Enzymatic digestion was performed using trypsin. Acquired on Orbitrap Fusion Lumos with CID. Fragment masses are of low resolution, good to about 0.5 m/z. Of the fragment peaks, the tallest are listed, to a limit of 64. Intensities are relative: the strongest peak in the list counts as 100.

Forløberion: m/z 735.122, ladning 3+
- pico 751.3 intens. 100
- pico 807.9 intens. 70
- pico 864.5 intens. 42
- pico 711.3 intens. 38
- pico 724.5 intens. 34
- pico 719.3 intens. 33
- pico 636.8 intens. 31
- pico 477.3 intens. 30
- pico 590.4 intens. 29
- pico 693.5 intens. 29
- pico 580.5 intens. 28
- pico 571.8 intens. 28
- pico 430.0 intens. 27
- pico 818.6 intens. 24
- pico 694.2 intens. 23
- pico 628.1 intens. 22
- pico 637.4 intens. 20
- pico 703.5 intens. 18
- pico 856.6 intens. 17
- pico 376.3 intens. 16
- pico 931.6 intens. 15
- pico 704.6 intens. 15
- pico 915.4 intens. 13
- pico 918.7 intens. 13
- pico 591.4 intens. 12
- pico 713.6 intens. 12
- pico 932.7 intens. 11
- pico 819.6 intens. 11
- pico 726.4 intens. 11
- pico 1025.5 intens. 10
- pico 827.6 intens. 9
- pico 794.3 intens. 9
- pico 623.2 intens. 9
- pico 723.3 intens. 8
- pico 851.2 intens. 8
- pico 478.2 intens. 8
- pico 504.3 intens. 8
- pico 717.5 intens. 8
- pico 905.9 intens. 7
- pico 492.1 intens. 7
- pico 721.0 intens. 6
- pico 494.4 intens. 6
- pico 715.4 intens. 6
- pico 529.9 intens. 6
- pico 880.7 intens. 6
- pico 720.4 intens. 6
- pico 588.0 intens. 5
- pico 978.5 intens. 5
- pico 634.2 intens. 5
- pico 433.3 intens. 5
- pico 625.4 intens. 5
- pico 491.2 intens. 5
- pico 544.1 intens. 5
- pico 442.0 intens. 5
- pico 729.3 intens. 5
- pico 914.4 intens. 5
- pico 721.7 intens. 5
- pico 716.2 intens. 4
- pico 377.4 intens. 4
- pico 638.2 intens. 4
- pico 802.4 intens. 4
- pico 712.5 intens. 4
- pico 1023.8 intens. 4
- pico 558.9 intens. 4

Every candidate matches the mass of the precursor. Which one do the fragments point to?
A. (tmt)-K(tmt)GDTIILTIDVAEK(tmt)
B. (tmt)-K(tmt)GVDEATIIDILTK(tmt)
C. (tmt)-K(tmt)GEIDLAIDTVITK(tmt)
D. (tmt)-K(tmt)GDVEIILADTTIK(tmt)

B, (tmt)-K(tmt)GVDEATIIDILTK(tmt).

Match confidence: 99%
Fragment assignments: 751.3: b10^2; 807.9: b11^2; 864.5: b12^2; 636.8: b8^2; 477.3: y2; 590.4: y3; 693.5: b9^2; 580.5: b7^2; 430.0: b4^2; 818.6: y5; 628.1: b8-18^2; 703.5: y4; 376.3: y1; 931.6: y6; 591.4: y3+i; 932.7: y6+i; 819.6: y5+i; 478.2: y2+i; 494.4: b5^2; 529.9: b6^2; 377.4: y1+i